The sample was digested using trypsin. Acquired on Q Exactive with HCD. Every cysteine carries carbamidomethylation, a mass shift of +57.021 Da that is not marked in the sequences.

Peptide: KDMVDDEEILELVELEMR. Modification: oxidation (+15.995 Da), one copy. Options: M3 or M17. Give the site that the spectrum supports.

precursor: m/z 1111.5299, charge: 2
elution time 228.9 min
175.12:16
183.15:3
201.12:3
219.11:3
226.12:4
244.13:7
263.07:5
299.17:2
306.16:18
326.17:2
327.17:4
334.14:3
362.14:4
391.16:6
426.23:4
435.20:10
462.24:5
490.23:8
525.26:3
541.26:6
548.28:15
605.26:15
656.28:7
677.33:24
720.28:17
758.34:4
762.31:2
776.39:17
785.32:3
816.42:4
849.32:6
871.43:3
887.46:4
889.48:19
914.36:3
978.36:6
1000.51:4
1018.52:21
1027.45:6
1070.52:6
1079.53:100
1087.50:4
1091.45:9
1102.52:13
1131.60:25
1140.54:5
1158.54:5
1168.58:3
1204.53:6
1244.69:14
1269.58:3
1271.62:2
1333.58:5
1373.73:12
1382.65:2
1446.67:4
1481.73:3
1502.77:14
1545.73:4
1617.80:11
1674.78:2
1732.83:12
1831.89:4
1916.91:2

The site is M3, that is, KDM(ox)VDDEEILELVELEMR. Ion(s) y5 at 677.33, y8 at 1018.52 and y9 at 1131.60: match for M3, no match for M17.

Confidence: 99%
Fragment ions: [(1079.53, "precursor-CH4SO++"), (1131.60, "y9"), (677.33, "y5"), (1018.52, "y8"), (889.48, "y7"), (306.16, "y2"), (776.39, "y6"), (720.28, "b6"), (175.12, "y1"), (605.26, "b5"), (548.28, "y4"), (1244.69, "y10"), (1502.77, "y12"), (1102.52, "precursor-H2O++"), (1732.83, "y14"), (1373.73, "y11"), (1617.80, "y13"), (435.20, "y3"), (1091.45, "b9"), (490.23, "b4"), (244.13, "b2"), (656.28, "b6-CH4SO"), (978.36, "b8"), (541.26, "b5-CH4SO"), (1204.53, "b10"), (849.32, "b7"), (1027.45, "b9-CH4SO"), (391.16, "b3"), (1333.58, "b11"), (462.24, "a4"), (1140.54, "b10-CH4SO"), (263.07, "DM(ox) internal"), (1545.73, "b13"), (226.12, "b2-H2O"), (1831.89, "y15"), (1446.67, "b12"), (362.14, "DM(ox)V internal"), (327.17, "b3-CH4SO"), (1000.51, "y8-H2O"), (426.23, "b4-CH4SO"), (1481.73, "b13-CH4SO"), (1269.58, "b11-CH4SO"), (1674.78, "b14"), (1916.91, "b16")]